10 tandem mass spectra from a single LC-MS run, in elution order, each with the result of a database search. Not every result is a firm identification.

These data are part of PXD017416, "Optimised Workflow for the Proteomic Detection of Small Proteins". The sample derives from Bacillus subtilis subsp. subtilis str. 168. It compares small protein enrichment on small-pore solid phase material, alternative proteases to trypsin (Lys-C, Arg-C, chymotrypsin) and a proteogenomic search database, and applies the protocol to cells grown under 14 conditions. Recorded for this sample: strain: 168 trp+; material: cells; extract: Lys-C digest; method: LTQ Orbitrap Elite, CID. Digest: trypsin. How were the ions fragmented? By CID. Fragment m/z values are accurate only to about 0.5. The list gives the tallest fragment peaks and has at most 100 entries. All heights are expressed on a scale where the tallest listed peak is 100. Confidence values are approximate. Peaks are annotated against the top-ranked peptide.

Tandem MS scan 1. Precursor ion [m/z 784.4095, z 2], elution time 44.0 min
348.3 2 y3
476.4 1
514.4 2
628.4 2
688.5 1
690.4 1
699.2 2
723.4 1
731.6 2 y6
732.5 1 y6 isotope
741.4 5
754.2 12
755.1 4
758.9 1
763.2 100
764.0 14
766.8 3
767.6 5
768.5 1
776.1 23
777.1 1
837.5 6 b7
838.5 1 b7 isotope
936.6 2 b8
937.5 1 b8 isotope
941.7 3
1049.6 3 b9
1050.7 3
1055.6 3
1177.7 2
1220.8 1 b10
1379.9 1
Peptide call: TRETYADVIK[Carbamyl]NSK
Match probability: 0.30
Alternatives: TRETYADVIKNSK[Carbamyl], probability 0.05; something else, probability 0.65
The peaks do not settle the modification site.

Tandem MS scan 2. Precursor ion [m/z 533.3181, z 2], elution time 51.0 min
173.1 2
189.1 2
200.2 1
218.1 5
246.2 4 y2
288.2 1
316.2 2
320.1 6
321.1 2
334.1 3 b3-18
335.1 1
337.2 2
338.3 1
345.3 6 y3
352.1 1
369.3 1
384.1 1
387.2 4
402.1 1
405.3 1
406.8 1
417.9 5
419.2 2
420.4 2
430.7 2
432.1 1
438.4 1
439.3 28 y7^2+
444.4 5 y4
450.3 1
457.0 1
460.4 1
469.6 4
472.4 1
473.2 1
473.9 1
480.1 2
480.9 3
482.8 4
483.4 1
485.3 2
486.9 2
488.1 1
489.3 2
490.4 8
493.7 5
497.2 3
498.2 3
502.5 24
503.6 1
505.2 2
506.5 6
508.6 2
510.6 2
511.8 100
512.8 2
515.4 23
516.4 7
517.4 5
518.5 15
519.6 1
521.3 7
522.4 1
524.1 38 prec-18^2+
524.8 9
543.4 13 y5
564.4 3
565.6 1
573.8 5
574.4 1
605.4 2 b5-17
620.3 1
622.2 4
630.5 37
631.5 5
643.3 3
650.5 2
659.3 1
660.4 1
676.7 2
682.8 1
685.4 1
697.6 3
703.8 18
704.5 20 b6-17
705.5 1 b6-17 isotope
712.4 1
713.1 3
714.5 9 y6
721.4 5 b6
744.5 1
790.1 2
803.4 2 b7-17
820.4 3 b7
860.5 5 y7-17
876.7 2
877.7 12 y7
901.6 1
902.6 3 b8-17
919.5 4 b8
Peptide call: TSYK[Carbamyl]VVVVK
Match probability: 0.90

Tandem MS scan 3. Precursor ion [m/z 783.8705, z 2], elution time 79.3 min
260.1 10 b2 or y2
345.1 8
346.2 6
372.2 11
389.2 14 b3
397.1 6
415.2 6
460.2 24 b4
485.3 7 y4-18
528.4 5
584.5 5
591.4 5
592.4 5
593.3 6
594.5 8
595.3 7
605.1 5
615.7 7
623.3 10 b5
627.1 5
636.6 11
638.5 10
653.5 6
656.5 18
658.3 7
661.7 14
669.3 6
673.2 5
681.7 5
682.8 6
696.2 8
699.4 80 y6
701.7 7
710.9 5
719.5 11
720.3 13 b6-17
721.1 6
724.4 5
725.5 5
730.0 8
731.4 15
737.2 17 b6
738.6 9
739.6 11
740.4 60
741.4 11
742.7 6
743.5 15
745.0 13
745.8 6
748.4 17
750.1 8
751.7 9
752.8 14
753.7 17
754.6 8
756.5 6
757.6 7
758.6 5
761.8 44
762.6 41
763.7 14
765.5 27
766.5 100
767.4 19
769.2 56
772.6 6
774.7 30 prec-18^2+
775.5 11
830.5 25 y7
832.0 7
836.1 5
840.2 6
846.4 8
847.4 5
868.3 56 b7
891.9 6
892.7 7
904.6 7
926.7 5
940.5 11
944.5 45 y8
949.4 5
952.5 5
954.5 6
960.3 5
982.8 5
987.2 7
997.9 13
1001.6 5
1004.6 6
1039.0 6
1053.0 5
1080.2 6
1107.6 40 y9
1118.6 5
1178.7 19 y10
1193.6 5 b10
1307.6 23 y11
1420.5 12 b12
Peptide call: [Carbamidomethyl]-MAEAYNMPVENIK
Match probability: 0.70
Alternatives: something else, probability 0.30

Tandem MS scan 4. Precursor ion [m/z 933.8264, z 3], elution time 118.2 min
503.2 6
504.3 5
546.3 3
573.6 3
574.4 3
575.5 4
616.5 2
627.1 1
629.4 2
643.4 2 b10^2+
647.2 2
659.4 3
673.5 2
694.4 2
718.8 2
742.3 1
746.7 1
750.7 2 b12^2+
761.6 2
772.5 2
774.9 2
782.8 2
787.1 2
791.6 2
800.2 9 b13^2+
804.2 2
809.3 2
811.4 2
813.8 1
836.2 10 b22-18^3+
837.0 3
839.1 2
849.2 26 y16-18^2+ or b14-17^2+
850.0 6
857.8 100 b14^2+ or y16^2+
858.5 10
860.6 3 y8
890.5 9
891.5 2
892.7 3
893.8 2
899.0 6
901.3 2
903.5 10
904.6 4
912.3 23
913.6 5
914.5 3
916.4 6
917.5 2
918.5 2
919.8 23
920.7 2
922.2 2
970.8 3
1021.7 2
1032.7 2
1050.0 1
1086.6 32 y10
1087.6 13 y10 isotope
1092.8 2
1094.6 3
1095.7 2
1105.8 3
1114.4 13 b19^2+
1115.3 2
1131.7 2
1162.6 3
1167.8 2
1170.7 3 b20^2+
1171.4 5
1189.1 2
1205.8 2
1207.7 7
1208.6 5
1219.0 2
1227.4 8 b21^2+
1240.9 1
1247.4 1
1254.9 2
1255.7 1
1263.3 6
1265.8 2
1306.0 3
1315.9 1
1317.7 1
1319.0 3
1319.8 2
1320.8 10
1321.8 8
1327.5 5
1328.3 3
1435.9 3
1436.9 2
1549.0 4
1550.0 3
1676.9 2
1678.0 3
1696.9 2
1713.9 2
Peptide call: [Carbamyl]-NRLFNQRLAETLVDPETGEILAEK
Match probability: 0.30
Alternatives: something else, probability 0.70

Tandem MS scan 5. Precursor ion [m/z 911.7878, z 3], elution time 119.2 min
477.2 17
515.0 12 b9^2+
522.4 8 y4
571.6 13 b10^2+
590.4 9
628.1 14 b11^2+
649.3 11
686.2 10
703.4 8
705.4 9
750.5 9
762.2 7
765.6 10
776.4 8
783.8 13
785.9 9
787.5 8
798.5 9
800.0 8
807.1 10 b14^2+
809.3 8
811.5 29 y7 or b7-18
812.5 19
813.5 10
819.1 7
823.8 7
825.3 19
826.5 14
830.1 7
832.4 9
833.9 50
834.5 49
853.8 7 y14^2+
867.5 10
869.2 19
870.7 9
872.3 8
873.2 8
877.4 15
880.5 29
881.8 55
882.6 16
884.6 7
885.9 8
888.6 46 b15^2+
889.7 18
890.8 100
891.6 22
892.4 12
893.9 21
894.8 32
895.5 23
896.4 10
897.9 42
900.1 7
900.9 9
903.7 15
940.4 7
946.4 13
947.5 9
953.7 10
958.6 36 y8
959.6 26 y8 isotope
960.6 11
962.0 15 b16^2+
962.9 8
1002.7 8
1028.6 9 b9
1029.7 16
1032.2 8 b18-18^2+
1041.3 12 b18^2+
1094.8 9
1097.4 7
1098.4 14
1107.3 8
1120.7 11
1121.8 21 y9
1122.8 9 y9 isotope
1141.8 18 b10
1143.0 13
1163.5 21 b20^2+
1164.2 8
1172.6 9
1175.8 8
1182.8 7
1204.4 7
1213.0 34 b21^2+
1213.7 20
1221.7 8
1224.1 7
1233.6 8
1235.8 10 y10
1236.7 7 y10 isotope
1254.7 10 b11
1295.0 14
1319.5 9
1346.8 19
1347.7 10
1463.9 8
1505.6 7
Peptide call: [Carbamyl]-ATEEQARKALLDENYFGTMLVYK
Match probability: 0.30
Alternatives: ATEEQARK[Carbamyl]ALLDENYFGTMLVYK, probability 0.25; something else, probability 0.45
The peaks do not settle the modification site.

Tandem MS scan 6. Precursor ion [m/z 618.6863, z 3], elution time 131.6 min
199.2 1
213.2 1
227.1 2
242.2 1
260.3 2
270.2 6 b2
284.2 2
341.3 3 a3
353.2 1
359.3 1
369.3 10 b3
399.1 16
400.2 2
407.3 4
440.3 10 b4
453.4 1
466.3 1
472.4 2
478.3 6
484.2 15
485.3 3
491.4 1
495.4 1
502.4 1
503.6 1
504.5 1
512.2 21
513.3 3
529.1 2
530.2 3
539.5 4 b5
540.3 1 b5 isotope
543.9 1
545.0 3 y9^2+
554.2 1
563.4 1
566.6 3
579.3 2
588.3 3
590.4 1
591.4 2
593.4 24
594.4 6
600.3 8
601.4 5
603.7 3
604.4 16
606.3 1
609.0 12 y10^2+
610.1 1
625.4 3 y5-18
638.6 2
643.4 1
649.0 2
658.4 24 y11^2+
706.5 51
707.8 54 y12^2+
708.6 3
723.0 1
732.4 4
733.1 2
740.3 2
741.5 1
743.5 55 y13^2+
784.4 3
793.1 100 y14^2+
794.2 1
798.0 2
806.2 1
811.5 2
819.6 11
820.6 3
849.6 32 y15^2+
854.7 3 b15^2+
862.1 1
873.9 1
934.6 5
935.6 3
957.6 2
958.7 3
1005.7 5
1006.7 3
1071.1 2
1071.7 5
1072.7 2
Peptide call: [Carbamyl]-LIVAVVQDQDSNRLLK
Match probability: 0.85
Alternatives: something else, probability 0.15

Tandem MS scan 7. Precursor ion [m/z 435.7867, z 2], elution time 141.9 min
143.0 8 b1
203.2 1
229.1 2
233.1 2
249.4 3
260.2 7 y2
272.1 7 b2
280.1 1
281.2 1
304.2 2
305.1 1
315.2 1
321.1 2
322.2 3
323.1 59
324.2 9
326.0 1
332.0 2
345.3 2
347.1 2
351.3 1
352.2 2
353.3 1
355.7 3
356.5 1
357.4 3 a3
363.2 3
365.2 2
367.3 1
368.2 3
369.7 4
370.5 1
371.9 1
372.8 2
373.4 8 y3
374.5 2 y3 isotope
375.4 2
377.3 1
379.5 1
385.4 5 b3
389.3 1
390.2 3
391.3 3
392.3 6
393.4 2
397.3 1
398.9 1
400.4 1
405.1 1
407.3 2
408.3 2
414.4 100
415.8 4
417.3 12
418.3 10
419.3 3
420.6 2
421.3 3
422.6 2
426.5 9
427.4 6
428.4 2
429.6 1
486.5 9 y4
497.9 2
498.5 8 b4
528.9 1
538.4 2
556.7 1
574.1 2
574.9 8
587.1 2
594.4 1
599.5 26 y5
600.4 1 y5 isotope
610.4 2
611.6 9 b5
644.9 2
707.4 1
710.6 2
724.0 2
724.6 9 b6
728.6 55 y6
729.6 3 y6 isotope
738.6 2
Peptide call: [Carbamyl]-VELLLLK
Match probability: 0.80
Alternatives: something else, probability 0.20

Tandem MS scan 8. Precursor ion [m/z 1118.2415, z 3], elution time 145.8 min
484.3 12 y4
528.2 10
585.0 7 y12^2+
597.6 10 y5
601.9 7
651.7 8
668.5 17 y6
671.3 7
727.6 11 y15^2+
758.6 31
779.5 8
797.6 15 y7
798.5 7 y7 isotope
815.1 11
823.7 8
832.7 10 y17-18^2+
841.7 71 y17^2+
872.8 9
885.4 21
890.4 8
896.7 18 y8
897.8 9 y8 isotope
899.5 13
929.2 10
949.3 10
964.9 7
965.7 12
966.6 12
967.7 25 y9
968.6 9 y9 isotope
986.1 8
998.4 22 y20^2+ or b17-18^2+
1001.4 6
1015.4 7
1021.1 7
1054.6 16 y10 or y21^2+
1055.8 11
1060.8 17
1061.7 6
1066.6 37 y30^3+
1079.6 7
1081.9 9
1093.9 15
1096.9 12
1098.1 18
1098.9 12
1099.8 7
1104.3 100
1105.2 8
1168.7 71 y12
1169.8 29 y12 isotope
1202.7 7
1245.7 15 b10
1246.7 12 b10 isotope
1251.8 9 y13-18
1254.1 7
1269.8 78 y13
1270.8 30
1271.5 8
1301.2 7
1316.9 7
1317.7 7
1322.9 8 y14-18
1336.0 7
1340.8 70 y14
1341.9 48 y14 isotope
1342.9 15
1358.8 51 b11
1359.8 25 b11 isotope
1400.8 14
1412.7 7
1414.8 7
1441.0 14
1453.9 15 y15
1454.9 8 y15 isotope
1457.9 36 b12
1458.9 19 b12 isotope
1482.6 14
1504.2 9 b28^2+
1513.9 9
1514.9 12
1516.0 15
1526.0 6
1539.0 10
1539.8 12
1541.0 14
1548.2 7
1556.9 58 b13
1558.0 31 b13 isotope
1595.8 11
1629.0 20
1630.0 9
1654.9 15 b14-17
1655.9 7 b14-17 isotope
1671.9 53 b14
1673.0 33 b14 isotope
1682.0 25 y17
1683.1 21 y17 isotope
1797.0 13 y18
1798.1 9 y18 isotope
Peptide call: [Carbamyl]-LPSDVEEREFIVVDPMLATGGSAVEAIHSLK
Match probability: 0.60
Alternatives: something else, probability 0.40

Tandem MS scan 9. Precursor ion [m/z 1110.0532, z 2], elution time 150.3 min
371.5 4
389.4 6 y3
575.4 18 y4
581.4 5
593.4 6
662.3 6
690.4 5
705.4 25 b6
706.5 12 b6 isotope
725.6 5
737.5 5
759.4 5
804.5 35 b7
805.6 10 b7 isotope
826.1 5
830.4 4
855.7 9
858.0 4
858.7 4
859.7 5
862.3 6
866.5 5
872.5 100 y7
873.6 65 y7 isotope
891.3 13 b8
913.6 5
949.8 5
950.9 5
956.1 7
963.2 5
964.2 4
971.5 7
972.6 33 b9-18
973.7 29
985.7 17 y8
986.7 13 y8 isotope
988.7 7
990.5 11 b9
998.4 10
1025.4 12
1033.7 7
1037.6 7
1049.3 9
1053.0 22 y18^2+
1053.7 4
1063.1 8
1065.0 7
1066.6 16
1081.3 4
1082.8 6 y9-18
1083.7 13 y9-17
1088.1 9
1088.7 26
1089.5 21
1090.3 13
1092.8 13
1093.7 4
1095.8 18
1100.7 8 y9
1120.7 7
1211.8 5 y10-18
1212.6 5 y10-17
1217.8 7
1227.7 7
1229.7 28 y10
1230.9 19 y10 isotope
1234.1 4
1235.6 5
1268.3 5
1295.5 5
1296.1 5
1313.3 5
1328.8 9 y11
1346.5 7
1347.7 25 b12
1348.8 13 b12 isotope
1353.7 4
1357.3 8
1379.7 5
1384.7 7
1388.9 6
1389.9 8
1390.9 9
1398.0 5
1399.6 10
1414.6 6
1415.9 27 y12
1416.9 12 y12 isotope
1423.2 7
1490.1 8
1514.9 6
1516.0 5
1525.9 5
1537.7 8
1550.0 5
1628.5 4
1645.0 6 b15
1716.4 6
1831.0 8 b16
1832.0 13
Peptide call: [Carbamyl]-AIFSNEVSVEDLPSLWNQK
Match probability: 0.90

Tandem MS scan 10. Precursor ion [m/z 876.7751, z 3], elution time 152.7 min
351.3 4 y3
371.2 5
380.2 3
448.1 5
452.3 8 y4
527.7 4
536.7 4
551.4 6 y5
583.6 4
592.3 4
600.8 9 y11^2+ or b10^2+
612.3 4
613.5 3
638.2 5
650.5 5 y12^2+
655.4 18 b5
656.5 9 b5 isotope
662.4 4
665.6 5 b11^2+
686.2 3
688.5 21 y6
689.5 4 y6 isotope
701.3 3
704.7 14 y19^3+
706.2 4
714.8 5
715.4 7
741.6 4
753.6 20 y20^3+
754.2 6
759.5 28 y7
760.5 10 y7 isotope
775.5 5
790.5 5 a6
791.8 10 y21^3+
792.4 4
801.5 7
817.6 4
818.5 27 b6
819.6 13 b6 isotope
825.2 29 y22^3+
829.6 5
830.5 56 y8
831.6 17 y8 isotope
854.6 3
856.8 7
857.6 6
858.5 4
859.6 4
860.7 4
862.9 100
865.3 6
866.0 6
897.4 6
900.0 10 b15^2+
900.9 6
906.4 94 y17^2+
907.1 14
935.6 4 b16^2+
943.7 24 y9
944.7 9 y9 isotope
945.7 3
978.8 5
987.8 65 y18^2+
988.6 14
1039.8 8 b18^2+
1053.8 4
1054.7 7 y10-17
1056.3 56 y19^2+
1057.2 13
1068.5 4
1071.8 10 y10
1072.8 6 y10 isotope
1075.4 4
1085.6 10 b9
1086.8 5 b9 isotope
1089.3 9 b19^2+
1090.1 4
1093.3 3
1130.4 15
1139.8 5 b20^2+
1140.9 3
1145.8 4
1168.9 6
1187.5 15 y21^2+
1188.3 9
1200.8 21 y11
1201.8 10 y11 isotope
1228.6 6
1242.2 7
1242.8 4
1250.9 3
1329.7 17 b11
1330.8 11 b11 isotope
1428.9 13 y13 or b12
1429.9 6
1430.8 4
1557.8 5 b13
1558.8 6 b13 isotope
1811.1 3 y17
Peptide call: [Carbamyl]-IVDFHYPGLDEVEQLAAHVTGFK
Match probability: 0.85
Alternatives: something else, probability 0.15